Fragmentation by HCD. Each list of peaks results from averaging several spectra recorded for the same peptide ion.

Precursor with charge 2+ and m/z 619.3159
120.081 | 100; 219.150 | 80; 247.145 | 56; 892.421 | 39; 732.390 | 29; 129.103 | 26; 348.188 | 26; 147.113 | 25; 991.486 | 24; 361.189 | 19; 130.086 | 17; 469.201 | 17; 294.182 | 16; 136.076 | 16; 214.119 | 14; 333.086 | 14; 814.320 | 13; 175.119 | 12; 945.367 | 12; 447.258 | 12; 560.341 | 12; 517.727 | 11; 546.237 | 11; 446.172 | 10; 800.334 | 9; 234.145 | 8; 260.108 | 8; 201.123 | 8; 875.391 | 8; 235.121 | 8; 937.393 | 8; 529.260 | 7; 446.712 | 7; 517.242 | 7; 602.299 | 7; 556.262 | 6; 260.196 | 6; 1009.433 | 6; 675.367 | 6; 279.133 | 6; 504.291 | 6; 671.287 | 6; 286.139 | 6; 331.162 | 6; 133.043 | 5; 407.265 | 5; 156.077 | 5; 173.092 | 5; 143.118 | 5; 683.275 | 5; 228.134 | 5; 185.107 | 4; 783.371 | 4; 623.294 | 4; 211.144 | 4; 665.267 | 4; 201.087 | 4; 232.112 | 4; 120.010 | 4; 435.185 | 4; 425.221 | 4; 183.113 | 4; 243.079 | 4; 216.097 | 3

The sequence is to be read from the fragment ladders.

The neutral mass calculated from the precursor m/z 619.3159 and charge 2+ is 1236.617 Da.

In the y series, reading runs from the C-terminus and begins at water plus a proton (19.018):
y1 147.113: +128.095 = K
y2 234.145: +87.032 = S
y3 348.188: +114.043 = N
y4 447.258: +99.070 = V
y5 560.341: +113.083 = L/I
y6 675.367: +115.026 = D
y7 732.390: +57.023 = G
y(n) 892.421: +160.031 = a gap, perhaps C + G
y(n) 991.486: +99.065 = V
What remains between the final y ion and the whole peptide (MH+)? 246.14 = a gap, perhaps F + V

Sequence with mass gaps: [246.14]V[160.031]GDLVNSK. L stands for leucine or isoleucine, which have the same mass.

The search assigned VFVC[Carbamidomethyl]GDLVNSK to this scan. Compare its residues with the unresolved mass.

246.14 = VF (calculated 246.137)
160.031 = C[Carbamidomethyl] (calculated 160.031)
Its calculated mass is 1236.617 Da, and the precursor gives 1236.617.

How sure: almost certain
Annotated peaks:
120.081: Imm-F
129.103: y1-H2O
130.086: y1-NH3
133.043: Imm-C(cam)
147.113: y1
214.119: int(VN)
219.150: a2
232.112: int(VC[Carbamidomethyl]-CO)
234.145: y2
247.145: b2
260.108: int(VC[Carbamidomethyl])
286.139: int(GDL)
331.162: y3-NH3
333.086: int(C[Carbamidomethyl]GD)
348.188: y3
446.172: int(C[Carbamidomethyl]GDL)
446.712: y8^2+
447.258: y4
560.341: y5
675.367: y6
732.390: y7
875.391: y8-NH3
892.421: y8
991.486: y9